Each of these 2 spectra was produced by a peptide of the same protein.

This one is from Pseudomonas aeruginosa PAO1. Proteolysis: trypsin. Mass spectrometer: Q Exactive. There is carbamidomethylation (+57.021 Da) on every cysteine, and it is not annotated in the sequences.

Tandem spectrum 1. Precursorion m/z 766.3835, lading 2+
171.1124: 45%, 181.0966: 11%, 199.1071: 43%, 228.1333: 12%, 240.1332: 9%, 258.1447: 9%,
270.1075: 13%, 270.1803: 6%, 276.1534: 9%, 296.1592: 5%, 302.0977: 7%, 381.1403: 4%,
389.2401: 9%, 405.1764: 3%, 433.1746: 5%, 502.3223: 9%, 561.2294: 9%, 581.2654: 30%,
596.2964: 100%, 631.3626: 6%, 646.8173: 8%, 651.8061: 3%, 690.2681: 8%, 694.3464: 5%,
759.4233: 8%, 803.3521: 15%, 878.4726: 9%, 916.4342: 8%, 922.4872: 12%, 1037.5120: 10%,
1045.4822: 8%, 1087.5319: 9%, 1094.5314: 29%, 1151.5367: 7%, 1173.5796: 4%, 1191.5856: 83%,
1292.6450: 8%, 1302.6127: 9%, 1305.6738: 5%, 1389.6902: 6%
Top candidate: AAPTPGDYQELLEK (secure)
Fragment annotation:
internal PT-28 171.11
internal PT-18 181.10
internal PT 199.11
b(3) 240.13
y(2)-18 258.14
internal PGD 270.11
y(2) 276.15
internal PTP 296.16
y(3) 389.24
y(4) 502.32
internal PGDYQ 561.23
y(10)^2+ 596.30
y(5) 631.36
y(11)^2+ 646.82
internal PGDYQE 690.27
y(6) 759.42
y(7) 922.49
y(8) 1037.51
y(9) 1094.53
y(10)-18 1173.58
y(10) 1191.59
y(11) 1292.65
y(12) 1389.69

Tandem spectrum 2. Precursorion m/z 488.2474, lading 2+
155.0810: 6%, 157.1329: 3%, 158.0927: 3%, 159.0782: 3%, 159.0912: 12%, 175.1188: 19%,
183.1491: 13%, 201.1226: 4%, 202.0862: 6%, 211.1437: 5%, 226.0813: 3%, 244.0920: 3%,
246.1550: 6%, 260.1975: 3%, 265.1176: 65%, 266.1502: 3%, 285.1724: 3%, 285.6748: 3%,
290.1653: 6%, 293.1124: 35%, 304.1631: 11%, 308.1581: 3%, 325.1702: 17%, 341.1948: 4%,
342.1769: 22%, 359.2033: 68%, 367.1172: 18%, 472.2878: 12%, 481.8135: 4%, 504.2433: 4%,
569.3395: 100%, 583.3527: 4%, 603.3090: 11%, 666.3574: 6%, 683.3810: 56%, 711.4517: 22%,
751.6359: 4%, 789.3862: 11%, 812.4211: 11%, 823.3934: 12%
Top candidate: YENPIPSR (secure)
Fragment annotation:
y(1)-17 158.09
y(1) 175.12
internal PI-28 183.15
internal PI 211.14
internal EN-18 226.08
internal EN 244.09
a(2) 265.12
y(5)^2+ 285.17
b(2) 293.11
y(3)-18 341.19
y(3)-17 342.18
y(3) 359.20
y(4) 472.29
y(5) 569.34
y(6)-17 666.36
y(6) 683.38
y(7) 812.42

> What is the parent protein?
Ribonuclease R (rnr, Q9HUM7).

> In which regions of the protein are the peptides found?
YENPIPSR (18-25), AAPTPGDYQELLEK (522-535).

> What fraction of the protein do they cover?
covered=22; length=904 residues; coverage=2%